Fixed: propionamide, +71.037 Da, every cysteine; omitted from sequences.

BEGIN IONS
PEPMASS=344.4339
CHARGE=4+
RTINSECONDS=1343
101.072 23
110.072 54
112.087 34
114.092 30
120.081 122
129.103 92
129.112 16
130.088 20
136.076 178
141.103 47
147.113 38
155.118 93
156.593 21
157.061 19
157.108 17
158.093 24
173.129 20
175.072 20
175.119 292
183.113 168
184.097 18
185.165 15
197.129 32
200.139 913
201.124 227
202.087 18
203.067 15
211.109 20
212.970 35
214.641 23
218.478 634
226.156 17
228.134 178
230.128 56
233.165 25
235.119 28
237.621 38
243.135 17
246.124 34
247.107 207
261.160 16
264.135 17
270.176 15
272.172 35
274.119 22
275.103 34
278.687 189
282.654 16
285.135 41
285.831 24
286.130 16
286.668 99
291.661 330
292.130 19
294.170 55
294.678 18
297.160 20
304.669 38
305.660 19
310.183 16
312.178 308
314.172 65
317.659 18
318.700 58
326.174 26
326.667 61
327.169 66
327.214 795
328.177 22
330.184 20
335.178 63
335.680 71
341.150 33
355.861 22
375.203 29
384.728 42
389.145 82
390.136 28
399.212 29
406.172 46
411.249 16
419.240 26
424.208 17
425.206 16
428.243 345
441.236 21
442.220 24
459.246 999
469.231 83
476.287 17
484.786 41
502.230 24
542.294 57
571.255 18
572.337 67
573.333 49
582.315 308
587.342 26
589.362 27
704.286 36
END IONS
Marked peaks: 175.119 is y1, 272.172 is y2, 214.641 is y3^2, 278.687 is y4^2, 327.214 is y5^2, 218.478 is y5^3, 384.728 is y6^2, 428.243 is y7^2, 285.831 is y7^3, 484.786 is y8^2, 542.294 is y9^2, 292.130 is b2, 157.108 is y1-H2O, 158.093 is y1-NH3, 411.249 is y3-NH3, 270.176 is y4-NH3^2, 318.700 is y5-NH3^2, 419.240 is y7-H2O^2, 274.119 is b2-H2O, 275.103 is b2-NH3, 389.145 is b3-H2O, 502.230 is b4-H2O, 704.286 is b6-H2O, 101.072 is a1, 264.135 is a2, 112.087 is imm. R-NH3, 129.112 is imm. R, 136.076 is imm. Y
Top hit: QYDISDPKRPR
Confidence: 0.99
Monoisotopic mass: 1373.7052 Da; Precursor error: +1.0 ppm; Bond coverage: 9 of 10; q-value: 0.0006; Source protein: Methanethiol oxidase (SELENBP1, Q2KJ32); Residues: 334-344; Protein's organism: Bos taurus; Residues whose order the peaks leave open: Q1-Y2

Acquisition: The sample derives from Bos taurus. Recorded for this sample: strain: German Holstein; material: kidney cortex and medulla; medium: total mixed ration, 15% crude protein. Digestion protease: trypsin. The instrument was Q Exactive HF.